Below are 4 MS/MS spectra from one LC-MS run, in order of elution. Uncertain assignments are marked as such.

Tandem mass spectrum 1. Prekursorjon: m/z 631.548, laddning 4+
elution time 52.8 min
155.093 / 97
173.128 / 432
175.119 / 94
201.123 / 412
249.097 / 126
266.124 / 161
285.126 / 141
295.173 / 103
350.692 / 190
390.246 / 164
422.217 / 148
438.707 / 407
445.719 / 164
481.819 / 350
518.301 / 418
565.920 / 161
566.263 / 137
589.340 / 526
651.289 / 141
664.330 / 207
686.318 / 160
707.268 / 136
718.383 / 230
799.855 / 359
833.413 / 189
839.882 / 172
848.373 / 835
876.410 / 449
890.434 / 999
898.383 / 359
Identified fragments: 175.12 = y1 | 390.25 = y3 | 518.30 = y4 | 589.34 = y5 | 295.17 = y5++ | 718.38 = y6 | 833.41 = y7 | 890.43 = y8 | 445.72 = y8++ | 266.12 = b2 | 422.22 = b4 | 285.13 = b5++ | 686.32 = b13++ | 350.69 = y6-H2O++ | 249.10 = b2-NH3 | 651.29 = b6-NH3
Interpretation: HQGVM[Oxidation]VGMGQKDSYVGDEAQSKR [high]
PTMs: oxidation on M5 | Elemental formula: C103H167N33O37S2

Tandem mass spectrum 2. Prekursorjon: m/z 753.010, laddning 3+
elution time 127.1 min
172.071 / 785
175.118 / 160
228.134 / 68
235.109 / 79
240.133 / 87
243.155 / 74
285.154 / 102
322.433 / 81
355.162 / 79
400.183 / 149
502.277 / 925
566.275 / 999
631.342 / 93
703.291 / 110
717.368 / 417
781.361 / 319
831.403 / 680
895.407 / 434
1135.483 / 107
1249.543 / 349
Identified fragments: 175.12 = y1 | 566.28 = y4 | 781.36 = y6 | 895.41 = y7 | 172.07 = b2 | 285.15 = b3 | 400.18 = b4 | 1135.48 = b10 | 1249.54 = b11 | 502.28 = y4-CH4SO | 717.37 = y6-CH4SO | 831.40 = y7-CH4SO | 228.13 = internal-NI
Interpretation: [Carbamidomethyl]-GGLDFTKDDENINSQPFM[Oxidation]R [moderate]

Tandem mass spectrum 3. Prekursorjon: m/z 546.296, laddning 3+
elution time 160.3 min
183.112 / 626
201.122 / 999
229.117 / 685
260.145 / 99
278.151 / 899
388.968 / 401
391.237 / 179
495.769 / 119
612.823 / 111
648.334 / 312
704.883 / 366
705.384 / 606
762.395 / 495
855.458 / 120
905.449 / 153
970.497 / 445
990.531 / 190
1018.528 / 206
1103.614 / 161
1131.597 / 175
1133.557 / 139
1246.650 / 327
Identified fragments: 278.15 = y2 | 391.24 = y3 | 612.82 = y10++ | 648.33 = y11++ | 704.88 = y12++ | 762.40 = y13++ | 229.12 = b2 | 1246.65 = b11 | 201.12 = a2 | 705.38 = y12++ iso1
Interpretation: LDLAGRELTNYLMK [high]
PTMs: none | Elemental formula: C72H121N19O22S

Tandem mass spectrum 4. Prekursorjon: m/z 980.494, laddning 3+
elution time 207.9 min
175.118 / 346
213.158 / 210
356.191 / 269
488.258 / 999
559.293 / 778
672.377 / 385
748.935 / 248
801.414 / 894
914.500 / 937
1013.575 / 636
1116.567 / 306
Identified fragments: 175.12 = y1 | 488.26 = y5 | 559.29 = y6 | 672.38 = y7 | 801.41 = y8 | 914.50 = y9 | 356.19 = b5
Interpretation: VGAGAPVYMAAVM[Oxidation]EYLAAEILELAGNAAR picked at isotope +2 [low] / VGAGAPVYM[Oxidation]AAVMEYLAAEILELAGNAAR picked at isotope +2 [low]
Too few site-determining ions to place the modification firmly.

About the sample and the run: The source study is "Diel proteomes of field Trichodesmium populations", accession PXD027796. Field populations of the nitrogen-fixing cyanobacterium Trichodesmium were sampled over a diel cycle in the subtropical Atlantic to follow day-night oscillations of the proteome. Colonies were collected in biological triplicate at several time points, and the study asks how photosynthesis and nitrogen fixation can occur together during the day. Sample conditions: organism: Trichodesmium; material: colonies of mixed morphology; setting: open ocean surface, subtropical Atlantic; extract: SDS protein extract, tryptic digest. Digestion: trypsin. Spectra from Q Exactive HF.